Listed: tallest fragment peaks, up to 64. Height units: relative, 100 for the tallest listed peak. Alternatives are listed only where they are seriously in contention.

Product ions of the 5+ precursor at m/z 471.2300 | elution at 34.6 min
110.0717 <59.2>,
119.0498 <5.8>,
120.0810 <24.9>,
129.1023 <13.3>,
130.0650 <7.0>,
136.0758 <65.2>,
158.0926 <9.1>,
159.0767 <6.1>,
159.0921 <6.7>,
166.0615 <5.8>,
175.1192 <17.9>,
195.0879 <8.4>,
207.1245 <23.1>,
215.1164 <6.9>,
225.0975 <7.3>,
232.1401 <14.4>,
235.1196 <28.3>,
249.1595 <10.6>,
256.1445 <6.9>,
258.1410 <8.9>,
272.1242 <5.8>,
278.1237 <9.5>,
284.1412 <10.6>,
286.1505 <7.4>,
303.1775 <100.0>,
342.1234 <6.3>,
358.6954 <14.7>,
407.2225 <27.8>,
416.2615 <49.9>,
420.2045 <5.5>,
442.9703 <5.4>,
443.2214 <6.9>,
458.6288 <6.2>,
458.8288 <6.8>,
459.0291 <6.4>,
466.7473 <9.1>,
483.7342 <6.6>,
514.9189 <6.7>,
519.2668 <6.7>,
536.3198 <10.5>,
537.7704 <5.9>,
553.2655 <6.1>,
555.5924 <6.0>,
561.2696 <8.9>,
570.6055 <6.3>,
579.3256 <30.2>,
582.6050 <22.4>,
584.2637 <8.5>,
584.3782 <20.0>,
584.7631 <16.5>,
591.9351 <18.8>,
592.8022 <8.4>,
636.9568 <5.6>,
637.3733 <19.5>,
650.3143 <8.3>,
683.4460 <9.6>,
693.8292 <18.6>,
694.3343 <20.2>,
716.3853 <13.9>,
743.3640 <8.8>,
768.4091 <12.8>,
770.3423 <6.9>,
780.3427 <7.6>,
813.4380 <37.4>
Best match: M(ox)GHGGKPWVSDFSHPHYLAGR, near certain
Mods: oxidation on M1 | Theoretical neutral mass: 2351.1018 Da | Error: +5.0 ppm | Bond coverage: 14 of 20 | Species: Homo sapiens | Residues the ladder does not order: M1-H3, G4-K6, P7-W8, S13-H14
Fragment matches: 175.1192 = y1, 232.1401 = y2, 303.1775 = y3, 416.2615 = y4, 579.3256 = y5, 716.3853 = y6, 358.6954 = y6^2, 813.4380 = y7, 407.2225 = y7^2, 519.2668 = y9^2, 592.8022 = y10^2, 650.3143 = y11^2, 693.8292 = y12^2, 743.3640 = y13^2, 342.1234 = b3, 584.2637 = b6, 483.7342 = b9^2, 584.7631 = b11^2, 770.3423 = b14^2, 591.9351 = b16^3, 158.0926 = y1-17, 215.1164 = y2-17, 286.1505 = y3-17, 278.1237 = b3-64, 195.0879 = int. GH, 207.1245 = int. HP-28, 225.0975 = int. SH, 235.1196 = int. HP, 256.1445 = int. PW-28, 284.1412 = int. PW, 110.0717 = immonium H, 120.0810 = immonium F, 136.0758 = immonium Y, 159.0921 = immonium W, 694.3343 = y12^2 isotope

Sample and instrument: In terms of species, the sample is from Homo sapiens. Acquired with HCD fragmentation.